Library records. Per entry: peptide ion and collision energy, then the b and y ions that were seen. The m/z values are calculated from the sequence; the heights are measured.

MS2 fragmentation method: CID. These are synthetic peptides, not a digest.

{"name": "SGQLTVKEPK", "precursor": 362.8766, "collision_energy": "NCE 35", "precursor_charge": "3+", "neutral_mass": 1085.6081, "peakList": {"145.061": [14, "b2"], "147.113": [2, "y1"], "187.108": [1, "y3^2"], "244.166": [49, "y2"], "251.155": [1, "y4^2"], "273.119": [5, "b3"], "300.689": [1, "y5^2"], "351.213": [28, "y6^2"], "373.208": [1, "y3"], "386.203": [4, "b4"], "407.755": [22, "y7^2"], "422.232": [23, "b8^2"], "470.759": [2, "b9^2"], "471.785": [81, "y8^2"], "487.251": [5, "b5"], "500.295": [100, "y9^2"], "586.320": [2, "b6"], "600.372": [1, "y5"], "701.419": [2, "y6"], "714.414": [1, "b7"], "814.503": [1, "y7"], "843.457": [1, "b8"]}}

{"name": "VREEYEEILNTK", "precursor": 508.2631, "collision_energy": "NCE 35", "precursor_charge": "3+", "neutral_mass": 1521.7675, "peakList": {"147.113": [1, "y1"], "193.113": [1, "b3^2"], "238.147": [1, "y4^2"], "248.160": [9, "y2"], "256.177": [3, "b2"], "257.635": [1, "b4^2"], "294.689": [15, "y5^2"], "339.166": [6, "b5^2"], "359.211": [8, "y6^2"], "362.203": [35, "y3"], "385.219": [3, "b3"], "423.732": [9, "y7^2"], "468.209": [43, "b7^2"], "475.287": [100, "y4"], "514.262": [9, "b4"], "524.751": [58, "b8^2"], "581.293": [44, "b9^2"], "588.372": [44, "y5"], "634.306": [1, "y10^2"], "638.314": [11, "b10^2"], "677.325": [19, "b5"], "688.838": [7, "b11^2"], "712.357": [1, "y11^2"], "717.414": [44, "y6"], "806.368": [20, "b6"], "846.457": [4, "y7"], "935.411": [32, "b7"], "1009.520": [1, "y8"], "1048.495": [6, "b8"], "1161.579": [1, "b9"]}}

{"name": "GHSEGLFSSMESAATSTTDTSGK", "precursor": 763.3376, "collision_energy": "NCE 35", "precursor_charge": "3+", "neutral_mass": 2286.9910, "peakList": {"206.085": [1, "b4^2"], "234.596": [1, "b5^2"], "254.124": [1, "y5^2"], "282.120": [1, "b3"], "291.138": [7, "b6^2"], "291.166": [7, "y3"], "355.172": [2, "y7^2"], "364.672": [1, "b7^2"], "392.214": [10, "y4"], "408.188": [2, "b8^2"], "411.162": [3, "b4"], "449.212": [3, "y9^2"], "468.184": [2, "b5"], "484.730": [4, "y10^2"], "507.241": [25, "y5"], "517.224": [6, "b10^2"], "520.249": [4, "y11^2"], "563.765": [8, "y12^2"], "581.268": [16, "b6"], "581.745": [16, "b11^2"], "608.289": [36, "y6"], "625.261": [10, "b12^2"], "628.286": [10, "y13^2"], "660.780": [33, "b13^2"], "696.298": [36, "b14^2"], "709.336": [49, "y7"], "728.336": [29, "b7"], "746.822": [100, "b15^2"], "790.338": [26, "b16^2"], "796.368": [66, "y8"], "815.368": [5, "b8"], "840.862": [29, "b17^2"], "854.373": [3, "y17^2"], "891.386": [22, "b18^2"], "897.416": [60, "y9"], "902.400": [3, "b9"], "939.425": [6, "y19^2"], "948.899": [26, "b19^2"], "968.453": [46, "y10"], "999.423": [32, "b20^2"], "1033.441": [12, "b10"], "1039.490": [14, "y11"], "1042.939": [28, "b21^2"], "1047.463": [4, "y21^2"], "1071.450": [9, "b22^2"], "1126.522": [6, "y12"], "1162.483": [6, "b11"], "1249.515": [3, "b12"], "1255.565": [3, "y13"], "1320.552": [2, "b13"], "1386.605": [1, "y14"], "1391.590": [3, "b14"], "1473.637": [1, "y15"], "1680.717": [1, "b17"]}}

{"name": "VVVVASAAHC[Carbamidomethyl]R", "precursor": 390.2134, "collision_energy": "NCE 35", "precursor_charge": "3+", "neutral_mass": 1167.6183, "peakList": {"168.078": [1, "y2^2"], "175.119": [2, "y1"], "199.144": [100, "b2"], "236.608": [1, "y3^2"], "272.126": [2, "y4^2"], "298.213": [18, "b3"], "307.645": [6, "y5^2"], "335.150": [16, "y2"], "351.161": [9, "y6^2"], "397.281": [2, "b4"], "417.745": [1, "b9^2"], "436.214": [98, "y8^2"], "468.318": [2, "b5"], "472.209": [6, "y3"], "497.761": [1, "b10^2"], "535.282": [22, "y10^2"], "543.246": [4, "y4"], "555.350": [1, "b6"], "614.283": [2, "y5"], "626.387": [1, "b7"], "697.424": [1, "b8"], "701.315": [1, "y6"], "772.352": [2, "y7"], "871.420": [1, "y8"]}}

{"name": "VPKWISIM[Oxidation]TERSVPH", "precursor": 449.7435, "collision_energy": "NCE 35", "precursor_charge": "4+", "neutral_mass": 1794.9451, "peakList": {"156.077": [2, "y1"], "197.128": [1, "b2"], "199.115": [1, "y5^3"], "220.119": [1, "y4^2"], "242.129": [1, "y6^3"], "253.130": [2, "y2"], "256.155": [1, "b4^2"], "324.824": [1, "y8^3"], "325.223": [1, "b3"], "352.198": [1, "y3"], "356.213": [1, "b6^2"], "362.518": [2, "y9^3"], "362.690": [2, "y6^2"], "391.529": [4, "y10^3"], "413.214": [3, "y7^2"], "429.224": [2, "y11^3"], "439.230": [1, "y4"], "453.248": [1, "b11^3"], "482.259": [1, "b12^3"], "486.732": [6, "y8^2"], "491.250": [1, "y12^3"], "511.303": [1, "b4"], "515.282": [1, "b13^3"], "536.797": [1, "b9^2"], "543.274": [6, "y9^2"], "547.632": [1, "b14^3"], "566.299": [100, "y14^3"], "586.790": [13, "y10^2"], "595.331": [1, "y5"], "601.318": [1, "b10^2"], "624.387": [1, "b5"], "643.332": [1, "y11^2"], "679.368": [1, "b11^2"], "711.419": [1, "b6"], "722.884": [1, "b12^2"], "724.374": [1, "y6"], "736.372": [7, "y12^2"], "772.419": [1, "b13^2"], "800.419": [1, "y13^2"], "824.503": [1, "b7"], "825.421": [1, "y7"], "848.946": [1, "y14^2"], "971.538": [1, "b8"], "972.457": [1, "y8"], "1172.573": [1, "y10"], "1201.629": [1, "b10"]}}

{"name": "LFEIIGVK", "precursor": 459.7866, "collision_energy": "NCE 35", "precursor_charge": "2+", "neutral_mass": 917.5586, "peakList": {"147.113": [1, "y1"], "208.647": [1, "y4^2"], "246.181": [1, "y2"], "261.160": [29, "b2"], "265.189": [1, "y5^2"], "303.203": [6, "y3"], "329.710": [1, "y6^2"], "390.202": [7, "b3"], "403.245": [3, "y7^2"], "416.287": [5, "y4"], "503.286": [4, "b4"], "529.371": [15, "y5"], "616.370": [3, "b5"], "658.413": [100, "y6"], "673.392": [1, "b6"], "772.460": [3, "b7"], "805.482": [13, "y7"]}}

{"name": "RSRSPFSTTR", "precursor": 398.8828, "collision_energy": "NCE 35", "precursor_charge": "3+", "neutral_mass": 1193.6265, "peakList": {"175.119": [35, "y1"], "189.111": [2, "y3^2"], "200.624": [47, "b3^2"], "232.627": [2, "y4^2"], "244.140": [39, "b2"], "276.167": [9, "y2"], "292.667": [2, "b5^2"], "306.161": [1, "y5^2"], "354.687": [17, "y6^2"], "366.201": [14, "b6^2"], "377.214": [49, "y3"], "409.717": [7, "b7^2"], "460.241": [23, "b8^2"], "464.246": [100, "y4"], "476.254": [9, "y8^2"], "487.274": [7, "b4"], "510.765": [43, "b9^2"], "519.770": [85, "y9^2"], "611.315": [19, "y5"], "708.367": [35, "y6"], "731.395": [1, "b6"], "795.400": [8, "y7"], "818.427": [1, "b7"]}}

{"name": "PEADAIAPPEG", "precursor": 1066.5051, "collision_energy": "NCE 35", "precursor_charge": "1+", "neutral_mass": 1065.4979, "peakList": {"298.140": [2, "b3"], "302.135": [3, "y3"], "399.187": [100, "y4"], "413.167": [24, "b4"], "470.225": [17, "y5"], "484.204": [11, "b5"], "583.309": [2, "y6"], "597.288": [23, "b6"], "654.346": [2, "y7"], "668.325": [84, "b7"], "765.378": [15, "b8"], "769.373": [1, "y8"], "840.410": [1, "y9"], "862.430": [1, "b9"], "969.452": [1, "y10"], "991.473": [34, "b10"]}}